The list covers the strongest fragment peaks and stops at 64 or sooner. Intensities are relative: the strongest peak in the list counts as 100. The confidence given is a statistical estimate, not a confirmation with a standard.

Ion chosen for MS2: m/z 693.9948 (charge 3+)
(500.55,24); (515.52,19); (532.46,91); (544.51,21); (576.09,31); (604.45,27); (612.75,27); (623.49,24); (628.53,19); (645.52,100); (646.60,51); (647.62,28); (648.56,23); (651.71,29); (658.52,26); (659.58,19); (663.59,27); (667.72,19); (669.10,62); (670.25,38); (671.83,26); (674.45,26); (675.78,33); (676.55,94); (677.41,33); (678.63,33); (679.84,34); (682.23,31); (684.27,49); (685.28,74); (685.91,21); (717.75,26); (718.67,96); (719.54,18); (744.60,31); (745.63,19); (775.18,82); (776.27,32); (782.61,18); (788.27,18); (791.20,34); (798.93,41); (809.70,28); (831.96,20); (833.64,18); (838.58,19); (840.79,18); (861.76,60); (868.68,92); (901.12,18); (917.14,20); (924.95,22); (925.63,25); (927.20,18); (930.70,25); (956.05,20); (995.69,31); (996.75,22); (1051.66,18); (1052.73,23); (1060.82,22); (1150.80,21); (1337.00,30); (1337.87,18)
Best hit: AEAEVFM[Oxidation]QEVGEVLNDAGR
Certainty: 0.90
Chemical formula: C87H138N24O33S
Theoretical neutral mass: 2078.9579 Da
Precursor mass error: +2.3 ppm
Share of listed intensity explained: 38%
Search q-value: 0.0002
Observed mass: 2078.963 Da
Residues whose order the peaks leave open: A1-E4, M7-E9, N15-A17, G18-R19
Fragment ions: y6 645.52, b13++ 718.67, y5 532.46, b14++ 775.18, b12++ 669.10, y6 iso1 646.60, y14++ 791.20, b10++ 576.09, y7 744.60, b11++ 604.45, y13++ 717.75, y9 930.70, b5 500.55, b17++ 924.95, b10 1150.80, y10++ 515.52, y7 iso1 745.63, y6-NH3 628.53, b9 1051.66, y15++ 840.79

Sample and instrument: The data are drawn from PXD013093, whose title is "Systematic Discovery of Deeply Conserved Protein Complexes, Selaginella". The sample originates from Selaginella moellendorffii. Sample details: run type: fraction series; material: green tissue; extract: native protein extract, size exclusion chromatography; fraction: SEC fraction 12. The sample was digested using trypsin. Instrument of acquisition: Orbitrap Fusion Lumos. Low-resolution MS/MS; allow 0.5 m/z on fragment masses.